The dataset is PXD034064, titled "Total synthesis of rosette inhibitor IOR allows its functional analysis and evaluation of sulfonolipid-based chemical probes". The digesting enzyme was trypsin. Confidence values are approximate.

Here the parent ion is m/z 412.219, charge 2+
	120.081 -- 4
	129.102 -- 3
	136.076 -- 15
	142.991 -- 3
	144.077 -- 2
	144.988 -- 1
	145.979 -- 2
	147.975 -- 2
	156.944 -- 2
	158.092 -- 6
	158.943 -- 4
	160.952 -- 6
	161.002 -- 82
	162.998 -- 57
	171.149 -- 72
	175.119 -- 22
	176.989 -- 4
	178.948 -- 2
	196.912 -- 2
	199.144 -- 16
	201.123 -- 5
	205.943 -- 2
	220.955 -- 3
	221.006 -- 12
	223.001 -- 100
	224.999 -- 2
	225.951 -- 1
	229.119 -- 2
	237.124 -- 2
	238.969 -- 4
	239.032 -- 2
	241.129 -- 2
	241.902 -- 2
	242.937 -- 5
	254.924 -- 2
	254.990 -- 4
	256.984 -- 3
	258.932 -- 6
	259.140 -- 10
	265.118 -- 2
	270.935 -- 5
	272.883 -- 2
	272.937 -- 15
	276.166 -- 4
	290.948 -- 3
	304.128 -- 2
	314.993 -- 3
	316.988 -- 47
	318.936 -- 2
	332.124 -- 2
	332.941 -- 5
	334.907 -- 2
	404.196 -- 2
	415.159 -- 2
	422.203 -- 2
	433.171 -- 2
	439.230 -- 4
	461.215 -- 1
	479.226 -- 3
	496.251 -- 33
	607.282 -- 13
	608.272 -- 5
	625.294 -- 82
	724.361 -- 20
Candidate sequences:
* VVEGYTR (high, 99%)
Elemental formula: C36H58N10O12; Theoretical neutral mass: 822.4236 Da; Explained intensity: 43%; Bond coverage: 6 of 6; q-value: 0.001; Source protein: Lon protease (lon, A0A918UWM6); Location: 555-561; Measured neutral mass: 822.423 Da; Order taken from the database: none
Fragment ions:
	120.081 -- 4 "unassigned"
	129.102 -- 3 "unassigned"
	136.076 -- 15 "imm Y"
	142.991 -- 3 "unassigned"
	144.077 -- 2 "unassigned"
	144.988 -- 1 "unassigned"
	145.979 -- 2 "unassigned"
	147.975 -- 2 "unassigned"
	156.944 -- 2 "unassigned"
	158.092 -- 6 "y1-NH3"
	158.943 -- 4 "unassigned"
	160.952 -- 6 "unassigned"
	161.002 -- 82 "unassigned"
	162.998 -- 57 "unassigned"
	171.149 -- 72 "a2"
	175.119 -- 22 "y1"
	176.989 -- 4 "unassigned"
	178.948 -- 2 "unassigned"
	196.912 -- 2 "unassigned"
	199.144 -- 16 "b2"
	201.123 -- 5 "int. VE-CO"
	205.943 -- 2 "unassigned"
	220.955 -- 3 "unassigned"
	221.006 -- 12 "unassigned"
	223.001 -- 100 "unassigned"
	224.999 -- 2 "unassigned"
	225.951 -- 1 "unassigned"
	229.119 -- 2 "int. VE"
	237.124 -- 2 "int. YT-CO"
	238.969 -- 4 "unassigned"
	239.032 -- 2 "unassigned"
	241.129 -- 2 "unassigned"
	241.902 -- 2 "unassigned"
	242.937 -- 5 "unassigned"
	254.924 -- 2 "unassigned"
	254.990 -- 4 "unassigned"
	256.984 -- 3 "unassigned"
	258.932 -- 6 "unassigned"
	259.140 -- 10 "y2-NH3"
	265.118 -- 2 "int. YT"
	270.935 -- 5 "unassigned"
	272.883 -- 2 "unassigned"
	272.937 -- 15 "unassigned"
	276.166 -- 4 "y2"
	290.948 -- 3 "unassigned"
	304.128 -- 2 "unassigned"
	314.993 -- 3 "unassigned"
	316.988 -- 47 "unassigned"
	318.936 -- 2 "unassigned"
	332.124 -- 2 "unassigned"
	332.941 -- 5 "unassigned"
	334.907 -- 2 "unassigned"
	404.196 -- 2 "unassigned"
	415.159 -- 2 "unassigned"
	422.203 -- 2 "y3-NH3"
	433.171 -- 2 "unassigned"
	439.230 -- 4 "y3"
	461.215 -- 1 "unassigned"
	479.226 -- 3 "y4-NH3"
	496.251 -- 33 "y4"
	607.282 -- 13 "y5-H2O"
	608.272 -- 5 "y5-NH3"
	625.294 -- 82 "y5"
	724.361 -- 20 "y6"